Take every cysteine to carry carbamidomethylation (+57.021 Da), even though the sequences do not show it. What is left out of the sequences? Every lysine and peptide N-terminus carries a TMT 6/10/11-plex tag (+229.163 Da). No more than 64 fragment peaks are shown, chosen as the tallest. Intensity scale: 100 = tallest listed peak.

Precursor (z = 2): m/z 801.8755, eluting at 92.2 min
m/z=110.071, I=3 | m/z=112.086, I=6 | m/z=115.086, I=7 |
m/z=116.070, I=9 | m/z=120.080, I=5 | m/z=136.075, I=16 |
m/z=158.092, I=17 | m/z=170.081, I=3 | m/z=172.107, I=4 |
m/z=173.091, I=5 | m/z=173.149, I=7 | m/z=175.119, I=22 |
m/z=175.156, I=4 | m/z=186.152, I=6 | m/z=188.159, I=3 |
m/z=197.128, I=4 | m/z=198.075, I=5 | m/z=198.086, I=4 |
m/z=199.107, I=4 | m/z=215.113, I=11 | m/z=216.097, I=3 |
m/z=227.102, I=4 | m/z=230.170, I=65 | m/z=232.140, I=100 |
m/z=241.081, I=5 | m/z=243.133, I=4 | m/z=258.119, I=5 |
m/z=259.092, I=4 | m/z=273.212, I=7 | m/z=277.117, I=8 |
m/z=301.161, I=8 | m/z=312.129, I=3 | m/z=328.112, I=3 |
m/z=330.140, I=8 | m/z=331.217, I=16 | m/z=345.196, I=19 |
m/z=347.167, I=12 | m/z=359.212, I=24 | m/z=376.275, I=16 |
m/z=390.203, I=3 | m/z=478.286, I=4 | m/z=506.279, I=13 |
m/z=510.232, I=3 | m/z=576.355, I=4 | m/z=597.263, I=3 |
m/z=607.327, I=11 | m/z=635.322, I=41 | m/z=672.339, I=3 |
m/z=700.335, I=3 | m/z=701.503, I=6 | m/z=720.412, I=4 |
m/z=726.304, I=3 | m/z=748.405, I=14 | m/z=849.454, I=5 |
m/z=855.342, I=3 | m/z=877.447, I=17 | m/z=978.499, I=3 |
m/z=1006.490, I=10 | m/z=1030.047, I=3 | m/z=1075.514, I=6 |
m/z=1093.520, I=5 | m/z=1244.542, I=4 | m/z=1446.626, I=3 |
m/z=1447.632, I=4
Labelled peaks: y1 +R = 175.119, y2 +G = 232.140, y3 +N(deam) = 347.167, y4 +Y = 510.232, y5 +S = 597.263, y6 +E = 726.304, y7 +E = 855.342, y10 +FEL = 1244.542, b1 +E = 359.212, b2 +F = 506.279, b3 +E = 635.322, b4 +L = 748.405, b5 +E = 877.447, b6 +E = 1006.490, b7 +S = 1093.520, y1-NH3 = 158.092, y2-NH3 = 215.113, y3-NH3 = 330.140, b7-H2O = 1075.514, a1 = 331.217, a2 = 478.286, a3 = 607.327, a4 = 720.412, a5 = 849.454, a6 = 978.499, int EE-H2O = 241.081, int EL = 243.133, int EE = 259.092, int FE = 277.117, int FEL = 390.203, Imm-R-NH3 = 112.086, Imm-F = 120.080, Imm-Y = 136.075, tag ion = 230.170
Interpretation: EFELEESYN(deam)GR [0.99]
Monoisotopic mass: 1601.7412 Da
Share of listed intensity explained: 74%
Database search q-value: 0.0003
Source protein: FK506-binding protein 15 (FKBP15, Q5T1M5)
Neutral mass: 1601.736 Da
Stretches of unproven order: none

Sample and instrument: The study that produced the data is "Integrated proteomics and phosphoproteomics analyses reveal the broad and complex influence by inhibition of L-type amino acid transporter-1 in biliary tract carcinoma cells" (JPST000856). The sample comes from Homo sapiens. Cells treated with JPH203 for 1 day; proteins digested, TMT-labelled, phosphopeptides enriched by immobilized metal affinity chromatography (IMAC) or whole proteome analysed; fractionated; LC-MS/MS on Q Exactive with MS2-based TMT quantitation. Digestion: trypsin. Spectra were acquired on Q Exactive.